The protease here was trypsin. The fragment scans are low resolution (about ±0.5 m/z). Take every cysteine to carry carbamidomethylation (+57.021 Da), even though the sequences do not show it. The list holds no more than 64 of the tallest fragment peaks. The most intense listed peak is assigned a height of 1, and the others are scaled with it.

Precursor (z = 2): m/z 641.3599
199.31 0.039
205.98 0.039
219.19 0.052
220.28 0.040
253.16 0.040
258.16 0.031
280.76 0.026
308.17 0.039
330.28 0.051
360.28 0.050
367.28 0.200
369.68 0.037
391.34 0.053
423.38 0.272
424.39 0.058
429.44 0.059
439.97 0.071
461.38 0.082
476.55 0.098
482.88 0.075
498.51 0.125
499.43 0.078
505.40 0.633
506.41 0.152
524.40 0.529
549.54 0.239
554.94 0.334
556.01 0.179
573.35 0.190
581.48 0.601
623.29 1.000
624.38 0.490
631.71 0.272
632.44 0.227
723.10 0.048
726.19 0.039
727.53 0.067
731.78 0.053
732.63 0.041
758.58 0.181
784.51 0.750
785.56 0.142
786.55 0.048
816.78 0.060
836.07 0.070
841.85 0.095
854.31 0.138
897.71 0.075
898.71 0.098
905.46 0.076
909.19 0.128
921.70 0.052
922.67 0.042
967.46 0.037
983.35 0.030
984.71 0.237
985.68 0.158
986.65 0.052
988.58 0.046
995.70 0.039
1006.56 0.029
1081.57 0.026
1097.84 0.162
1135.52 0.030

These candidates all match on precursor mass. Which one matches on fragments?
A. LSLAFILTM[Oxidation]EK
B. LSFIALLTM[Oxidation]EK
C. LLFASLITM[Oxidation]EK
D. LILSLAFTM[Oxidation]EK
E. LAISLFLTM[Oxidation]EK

It's E: LAISLFLTM[Oxidation]EK.

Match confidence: 99%
Fragment annotation: 367.28 is b4-H2O | 423.38 is y3 | 424.39 is y3 13C | 498.51 is b5 | 524.40 is y4 | 549.54 is y9(2+) | 632.44 is parent-H2O(2+) | 758.58 is b7 | 784.51 is y6 | 785.56 is y6 13C | 897.71 is y7 | 984.71 is y8 | 985.68 is y8 13C | 1097.84 is y9